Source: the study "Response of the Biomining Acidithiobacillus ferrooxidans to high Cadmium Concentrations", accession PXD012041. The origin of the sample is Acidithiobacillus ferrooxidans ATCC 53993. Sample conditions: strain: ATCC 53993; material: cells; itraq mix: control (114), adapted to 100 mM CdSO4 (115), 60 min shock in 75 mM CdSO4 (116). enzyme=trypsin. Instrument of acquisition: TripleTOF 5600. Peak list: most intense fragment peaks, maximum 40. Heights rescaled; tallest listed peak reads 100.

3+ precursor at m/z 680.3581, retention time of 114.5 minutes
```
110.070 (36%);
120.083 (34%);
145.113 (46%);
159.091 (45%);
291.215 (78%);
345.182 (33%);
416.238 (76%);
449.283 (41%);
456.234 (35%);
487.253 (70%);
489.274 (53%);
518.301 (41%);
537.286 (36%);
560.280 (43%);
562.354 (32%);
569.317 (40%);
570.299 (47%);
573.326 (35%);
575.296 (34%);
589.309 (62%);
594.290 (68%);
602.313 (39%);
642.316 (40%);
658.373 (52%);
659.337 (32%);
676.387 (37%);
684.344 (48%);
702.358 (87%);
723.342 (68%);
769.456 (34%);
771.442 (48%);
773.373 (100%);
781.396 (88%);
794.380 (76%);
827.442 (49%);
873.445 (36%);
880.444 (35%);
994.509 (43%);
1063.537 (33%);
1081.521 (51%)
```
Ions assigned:
* 456.234 = y(4)+
* 569.317 = y(5)+
* 684.344 = y(6)+
* 781.396 = y(7)+
* 575.296 = y(11)++
* 676.387 = b(5)+
* 658.373 = b(5)-H2O+
* 110.070 = imm(H)
Leading candidate: (+144.10)-M(+15.99)LLASLTDGPVPDLHGSR
P(correct): 90%
Modified residues: an iTRAQ 4-plex tag on the N-terminus and oxidation on M1; Chemical formula: C85[13C]3H147N24[15N]O28S; Precursor mass error: -5.6 ppm; Share of listed intensity explained: 19%; Protein: Sulfite reductase [NADPH] flavoprotein alpha-component (DN052_11835, A0A2W1K3P6); Protein's organism: Acidithiobacillus ferrooxidans